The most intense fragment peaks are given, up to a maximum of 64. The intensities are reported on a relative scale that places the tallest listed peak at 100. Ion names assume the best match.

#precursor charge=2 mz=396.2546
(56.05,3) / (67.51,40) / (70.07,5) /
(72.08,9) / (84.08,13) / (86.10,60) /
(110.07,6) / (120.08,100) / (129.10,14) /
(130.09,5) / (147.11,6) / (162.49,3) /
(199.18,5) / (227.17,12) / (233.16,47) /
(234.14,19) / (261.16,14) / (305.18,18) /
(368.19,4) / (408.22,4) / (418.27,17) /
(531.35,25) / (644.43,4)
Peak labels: y1 (147.11); y2 (234.14); y3 (305.18); y4 (418.27); y5 (531.35); y6 (644.43); b2 (261.16); y1-H2O (129.10); y1-NH3 (130.09); a2 (233.16); int. LI-CO (199.18); int. LI (227.17); Imm-K-NH3 (84.08); Imm-L/I (86.10); Imm-F (120.08)
What it could be:
#1 FLILASK, probability 0.99
Calculated mass: 790.4953 Da
Bond coverage: 6 of 6
Protein match: Superkiller protein 3 (SKI3, P17883)
Organism: Saccharomyces cerevisiae
Order taken from the database: none

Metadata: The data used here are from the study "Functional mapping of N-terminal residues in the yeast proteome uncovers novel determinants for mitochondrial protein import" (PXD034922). Sample source (organism): Saccharomyces cerevisiae. Sample details: strain: BY4741; material: cells; genotype: ARD1-protein A tagged; treatment: bait Ard1p (NatA); extract: IgG affinity purification of translating ribosomes (sel-TRAP). Peptides were produced with trypsin as the protease. Data were collected with HCD fragmentation on Q Exactive.